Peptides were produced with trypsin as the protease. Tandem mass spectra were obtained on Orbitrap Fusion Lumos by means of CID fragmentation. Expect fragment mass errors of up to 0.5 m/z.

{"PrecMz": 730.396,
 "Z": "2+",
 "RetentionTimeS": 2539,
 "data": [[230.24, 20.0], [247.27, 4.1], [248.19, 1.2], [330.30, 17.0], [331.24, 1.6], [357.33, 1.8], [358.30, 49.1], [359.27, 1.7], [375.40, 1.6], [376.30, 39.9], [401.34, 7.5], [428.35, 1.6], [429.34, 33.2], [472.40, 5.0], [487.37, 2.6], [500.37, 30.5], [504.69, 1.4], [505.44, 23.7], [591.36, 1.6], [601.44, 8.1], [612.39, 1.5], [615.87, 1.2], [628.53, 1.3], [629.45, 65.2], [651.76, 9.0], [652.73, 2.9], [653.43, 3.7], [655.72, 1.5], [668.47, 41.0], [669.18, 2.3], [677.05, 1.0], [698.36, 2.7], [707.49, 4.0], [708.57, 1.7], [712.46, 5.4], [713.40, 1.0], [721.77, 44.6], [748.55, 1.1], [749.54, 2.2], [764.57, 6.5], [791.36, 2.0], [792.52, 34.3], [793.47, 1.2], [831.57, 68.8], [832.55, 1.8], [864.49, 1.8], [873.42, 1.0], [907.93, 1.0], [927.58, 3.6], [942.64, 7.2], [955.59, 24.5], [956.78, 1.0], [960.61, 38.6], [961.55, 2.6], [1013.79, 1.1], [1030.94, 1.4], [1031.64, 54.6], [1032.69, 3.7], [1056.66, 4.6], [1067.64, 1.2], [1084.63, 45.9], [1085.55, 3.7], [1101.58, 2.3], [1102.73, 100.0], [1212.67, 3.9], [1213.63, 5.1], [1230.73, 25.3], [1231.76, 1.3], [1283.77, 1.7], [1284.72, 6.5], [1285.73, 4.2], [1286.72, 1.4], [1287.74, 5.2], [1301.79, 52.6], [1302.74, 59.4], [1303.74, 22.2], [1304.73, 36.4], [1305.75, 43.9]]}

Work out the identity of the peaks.
330.30  a1
358.30  b1
376.30  y1
401.34  a2
429.34  b2
472.40  a3
487.37  y2-H2O
500.37  b3
505.44  y2
601.44  a4
629.45  b4
668.47  y3
721.77  precursor-H2O^2
764.57  a5
792.52  b5
793.47  b5+i
831.57  y4
832.55  y4+i
927.58  a6
942.64  y5-H2O
955.59  b6
956.78  b6+i
960.61  y5
961.55  y5+i
1031.64  y6
1032.69  y6+i
1056.66  a7
1084.63  b7
1102.73  y7

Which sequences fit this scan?
(tmt)-QAAEYYEK(tmt)
Reliability: 0.99

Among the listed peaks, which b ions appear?
b1, b2, b3, b4, b5, b6 and b7.

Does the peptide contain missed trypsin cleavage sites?
Count: 0.

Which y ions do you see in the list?
y1, y2, y3, y4, y5, y6 and y7.

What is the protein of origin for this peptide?
Interferon-induced protein with tetratricopeptide repeats 5 (IFIT5, Q13325), residues 453 to 460.